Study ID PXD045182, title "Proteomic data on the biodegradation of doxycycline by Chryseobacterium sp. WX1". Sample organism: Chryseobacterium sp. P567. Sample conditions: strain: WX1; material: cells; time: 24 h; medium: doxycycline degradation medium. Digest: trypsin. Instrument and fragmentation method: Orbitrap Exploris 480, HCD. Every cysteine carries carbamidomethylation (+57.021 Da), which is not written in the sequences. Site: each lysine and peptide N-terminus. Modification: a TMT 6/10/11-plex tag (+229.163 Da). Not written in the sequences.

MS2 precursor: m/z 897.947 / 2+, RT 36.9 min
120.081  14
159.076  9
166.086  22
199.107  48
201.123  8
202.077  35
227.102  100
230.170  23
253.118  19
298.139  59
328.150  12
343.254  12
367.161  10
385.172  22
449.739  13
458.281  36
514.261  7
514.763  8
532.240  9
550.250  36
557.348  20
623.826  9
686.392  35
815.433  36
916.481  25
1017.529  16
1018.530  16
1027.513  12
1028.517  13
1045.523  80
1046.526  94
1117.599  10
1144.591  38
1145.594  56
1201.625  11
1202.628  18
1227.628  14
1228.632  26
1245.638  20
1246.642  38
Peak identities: y1 +F 166.09, y2 +S 253.12, y5 +PEA 550.25, b1 +L 343.25, b2 +D 458.28, b3 +V 557.35, b4 +E 686.39, b5 +E 815.43, b6 +T 916.48, b7 +E 1045.52, b8 +V 1144.59, b9 +T 1245.64, y5-H2O 532.24, b7-H2O 1027.51, b9-H2O 1227.63, a7 1017.53, int(PEA) 298.14, int(TPE) 328.15, int(PEAS) 385.17, F immonium 120.08, whole tag 230.17, a7 isotope 1018.53, b7-H2O isotope 1028.52, b7 isotope 1046.53
Rank 1: LDVEETEVTPEASF
Confidence: firm
PTMs: only the fixed ones | Bond coverage: 11 of 13 | Source protein: Acyl carrier protein (acpP, A0A0N0IUJ0) | Protein positions: 16-29 | Measured neutral mass: 1793.879 Da | Order not fixed by the main ion series: P10-A12